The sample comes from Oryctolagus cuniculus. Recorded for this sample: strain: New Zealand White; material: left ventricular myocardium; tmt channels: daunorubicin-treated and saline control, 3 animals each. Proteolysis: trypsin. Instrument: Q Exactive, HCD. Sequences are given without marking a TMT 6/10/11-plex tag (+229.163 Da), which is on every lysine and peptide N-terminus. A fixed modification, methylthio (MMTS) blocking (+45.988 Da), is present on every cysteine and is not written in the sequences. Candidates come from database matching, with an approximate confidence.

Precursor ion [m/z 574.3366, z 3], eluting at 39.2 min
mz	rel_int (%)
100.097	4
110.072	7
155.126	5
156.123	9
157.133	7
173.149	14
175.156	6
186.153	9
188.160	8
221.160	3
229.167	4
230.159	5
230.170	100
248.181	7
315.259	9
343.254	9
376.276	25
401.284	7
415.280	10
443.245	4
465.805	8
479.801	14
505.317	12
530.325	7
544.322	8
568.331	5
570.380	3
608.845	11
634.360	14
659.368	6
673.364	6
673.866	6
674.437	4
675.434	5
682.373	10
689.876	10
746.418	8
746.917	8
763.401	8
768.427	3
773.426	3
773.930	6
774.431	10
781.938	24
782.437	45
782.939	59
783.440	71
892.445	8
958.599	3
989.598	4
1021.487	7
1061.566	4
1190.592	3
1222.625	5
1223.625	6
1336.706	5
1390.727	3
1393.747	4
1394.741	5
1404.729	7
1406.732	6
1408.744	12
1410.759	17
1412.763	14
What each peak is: 376.28 [y1 +K] | 505.32 [y2 +E] | 634.36 [y3 +E] | 763.40 [y4 +E] | 892.45 [y5 +E] | 1021.49 [y6 +E] | 689.88 [y7(2+) +K] | 343.25 [b1 +L] | 415.28 [b3(2+) +KE] | 958.60 [b4 +E] | 479.80 [b4(2+)] | 544.32 [b5(2+) +E] | 608.85 [b6(2+) +E] | 673.36 [b7(2+) +E] | 315.26 [a1] | 568.33 [parent-H2O(3+)] | 230.17 [cleaved tag] | 673.87 [b7(2+)+i]
Peptide candidates:
#1 LKEEEEEK [0.99]
Chemical formula: C67[13C]12H132N13[15N]3O25
Calculated monoisotopic mass: 1719.9863 Da
Precursor error: +1.0 ppm
Bond coverage: 7 of 7
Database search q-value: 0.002
Observed mass: 1719.988 Da
Stretches of unproven order: none